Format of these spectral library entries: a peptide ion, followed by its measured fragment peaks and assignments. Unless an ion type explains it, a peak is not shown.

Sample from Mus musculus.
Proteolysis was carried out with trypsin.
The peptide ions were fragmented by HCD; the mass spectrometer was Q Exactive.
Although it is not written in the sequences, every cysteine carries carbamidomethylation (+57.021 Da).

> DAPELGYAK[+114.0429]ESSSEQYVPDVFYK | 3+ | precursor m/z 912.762
199.107(12) PE-28 internal|213.086(3) PD internal|227.102(41) PE internal|284.124(8) b3
310.175(10) y2|312.155(10) VPD internal|340.187(15) PEL internal|384.701(2) y6^2
397.207(2) PELG internal|413.166(13) b4|457.243(14) y3|459.220(8) K[+114.0429]ES internal
526.250(8) b5|556.315(14) y4|560.271(9) PELGY internal|570.787(3) y9-18^2
622.290(3) PDVFY internal|631.306(8) PELGYA internal|671.341(4) y5|768.390(100) y6
867.462(30) y7|1030.522(30) y8|1106.020(3) y18^2|1141.556(3) y9-17
1158.569(10) y9|1287.622(4) y10|1374.644(10) y11|1461.685(4) y12
1548.724(7) y13|1677.766(3) y14
Chance of being right: 99%

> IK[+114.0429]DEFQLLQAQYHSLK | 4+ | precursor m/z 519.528
147.112(27) y1|199.180(29) LL-28 internal|200.103(13) QA internal|214.154(15) QL-28 internal
227.174(10) LL internal|242.150(39) QL internal|245.076(14) DE internal|260.196(5) y2
276.134(12) FQ internal|347.228(33) y3|355.233(13) QLL internal|356.230(11) b2
374.187(9) b5^2|379.694(6) y6-17^2|423.727(14) y7^2|466.273(10) y4-18
471.254(12) b3|478.751(47) y8-18^2|479.245(90) y8-17^2|484.287(27) y4
487.213(14) K[+114.0429]DE internal|487.757(22) y8^2|544.298(33) y9^2|600.293(54) b4
600.836(20) y10^2|647.350(36) y5|656.357(13) y11-17^2|656.859(13) y11-17^2+i
729.356(15) b5-18|747.367(50) b5|775.415(18) y6|846.443(100) y7
858.399(6) b6-17|875.424(36) b6|956.490(10) y8-18|957.479(30) y8-17
974.506(33) y8|988.506(10) b7|1087.585(11) y9
Chance of being right: 99%

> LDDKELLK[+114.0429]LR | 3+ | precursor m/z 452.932
175.119(44) y1|201.123(27) a2|229.118(19) b2|244.129(15) DK internal
265.673(5) y3^2|288.202(62) y2|322.215(5) y4^2|344.145(3) b3
355.159(8) DKE-18 internal|359.154(7) DDK internal|373.171(9) DKE internal|472.239(3) b4
486.255(8) DKEL internal|488.200(25) DDKE internal|507.327(31) y7^2|513.313(3) y3-17
530.341(100) y3|555.834(3) y8-18^2|556.332(6) y8-17^2|564.840(41) y8^2
573.285(6) a5|583.269(11) b5-18|601.281(32) b5|613.349(13) y9-18^2
622.354(94) y9^2|643.424(69) y4|686.367(7) a6|714.364(35) b6
756.507(56) y5|827.443(6) b7|867.536(3) y6-18|885.550(61) y6
Chance of being right: 99%